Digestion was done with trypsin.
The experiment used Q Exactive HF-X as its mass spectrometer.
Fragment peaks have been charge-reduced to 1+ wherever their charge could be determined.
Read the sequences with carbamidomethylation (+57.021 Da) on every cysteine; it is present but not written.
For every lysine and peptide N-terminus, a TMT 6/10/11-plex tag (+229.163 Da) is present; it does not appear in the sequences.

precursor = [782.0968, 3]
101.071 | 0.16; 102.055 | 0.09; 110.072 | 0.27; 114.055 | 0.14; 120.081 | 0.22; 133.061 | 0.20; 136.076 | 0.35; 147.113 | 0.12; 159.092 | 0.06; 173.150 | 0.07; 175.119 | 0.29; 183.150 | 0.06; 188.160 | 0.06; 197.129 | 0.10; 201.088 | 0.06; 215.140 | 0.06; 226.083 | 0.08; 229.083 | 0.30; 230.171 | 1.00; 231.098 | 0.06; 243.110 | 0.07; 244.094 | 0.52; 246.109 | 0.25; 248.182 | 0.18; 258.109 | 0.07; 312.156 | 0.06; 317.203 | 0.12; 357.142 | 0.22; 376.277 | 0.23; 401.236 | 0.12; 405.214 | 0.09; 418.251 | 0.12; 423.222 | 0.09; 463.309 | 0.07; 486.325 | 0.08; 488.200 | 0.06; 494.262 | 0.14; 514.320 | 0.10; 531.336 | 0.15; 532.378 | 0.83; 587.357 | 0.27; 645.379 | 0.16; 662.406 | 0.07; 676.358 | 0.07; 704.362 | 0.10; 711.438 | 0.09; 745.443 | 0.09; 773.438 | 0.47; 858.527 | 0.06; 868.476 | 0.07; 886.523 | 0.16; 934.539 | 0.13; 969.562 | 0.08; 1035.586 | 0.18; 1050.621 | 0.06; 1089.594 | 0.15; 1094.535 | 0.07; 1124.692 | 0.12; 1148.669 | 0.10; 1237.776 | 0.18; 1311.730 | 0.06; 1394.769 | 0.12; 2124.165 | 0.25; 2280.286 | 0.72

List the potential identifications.
STIGGQIM(ox)YLTGMVDKR - secure

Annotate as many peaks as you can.
101.071 is imm Q; 136.076 is imm Y; 175.119 is y1; 230.171 is whole tag; 243.110 is internal-GGQ; 317.203 is b1; 418.251 is b2; 531.336 is b3; 532.378 is y2; 645.379 is b5; 745.443 is a6; 773.438 is b6; 858.527 is a7; 886.523 is b7; 934.539 is y6; 969.562 is b8-CH4SO; 1035.586 is y7; 1148.669 is y8; 1311.730 is y9; 1394.769 is y10-CH4SO

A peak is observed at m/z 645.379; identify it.
For m/z 645.379, the assignment is b5: the first 5 residues (STIGG), charge 1+.